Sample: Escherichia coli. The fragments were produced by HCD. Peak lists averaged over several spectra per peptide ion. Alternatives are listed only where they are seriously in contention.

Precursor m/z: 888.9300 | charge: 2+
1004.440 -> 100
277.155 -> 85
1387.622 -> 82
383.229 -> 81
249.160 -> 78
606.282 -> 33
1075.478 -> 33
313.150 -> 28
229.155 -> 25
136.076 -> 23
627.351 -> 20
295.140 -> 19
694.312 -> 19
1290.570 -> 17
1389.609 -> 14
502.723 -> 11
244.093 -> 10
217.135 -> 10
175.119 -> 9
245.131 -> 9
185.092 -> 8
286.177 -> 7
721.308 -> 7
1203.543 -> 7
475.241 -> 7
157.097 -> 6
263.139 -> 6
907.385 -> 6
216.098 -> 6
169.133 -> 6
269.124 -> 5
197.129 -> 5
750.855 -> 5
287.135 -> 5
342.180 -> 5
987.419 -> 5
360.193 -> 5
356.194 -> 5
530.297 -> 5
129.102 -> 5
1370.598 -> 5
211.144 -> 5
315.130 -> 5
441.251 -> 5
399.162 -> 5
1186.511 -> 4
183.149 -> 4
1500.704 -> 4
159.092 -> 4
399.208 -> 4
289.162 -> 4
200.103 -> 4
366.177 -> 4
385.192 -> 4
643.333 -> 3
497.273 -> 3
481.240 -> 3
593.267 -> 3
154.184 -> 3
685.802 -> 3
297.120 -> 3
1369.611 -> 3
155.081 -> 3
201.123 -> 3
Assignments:
136.076 → imm(Y)
157.097 → internal-PS-28
159.092 → imm(W)
175.119 → y1
183.149 → internal-IP-28
185.092 → internal-PS
200.103 → internal-QA
211.144 → internal-IP
216.098 → internal-SQ
249.160 → a2
269.124 → internal-SQA-18
277.155 → b2
287.135 → internal-SQA
289.162 → y2
295.140 → internal-PSQ-18
313.150 → internal-PSQ
399.162 → internal-PWD
475.241 → y3
481.240 → internal-PSQAP
502.723 → y7(2+)
593.267 → y9-18(2+)
606.282 → y4
685.802 → y11-17(2+)
694.312 → y11(2+)
721.308 → y5
750.855 → y12(2+)
907.385 → y6
987.419 → y7-17
1004.440 → y7
1075.478 → y8
1186.511 → y9-17
1203.543 → y9
1290.570 → y10
1369.611 → y11-18
1370.598 → y11-17
1387.622 → y11
1500.704 → y12
Sequences that fit: {"LYIPSQAPWDMWNR": 0.99}
Chemical formula: C83H117N21O21S
Bond coverage: 12 of 13
Source protein: Chaperone protein HtpG (htpG, P0A6Z3)
Location: 278-291
Protein's organism: Escherichia coli
Stretches of unproven order: L1-Y2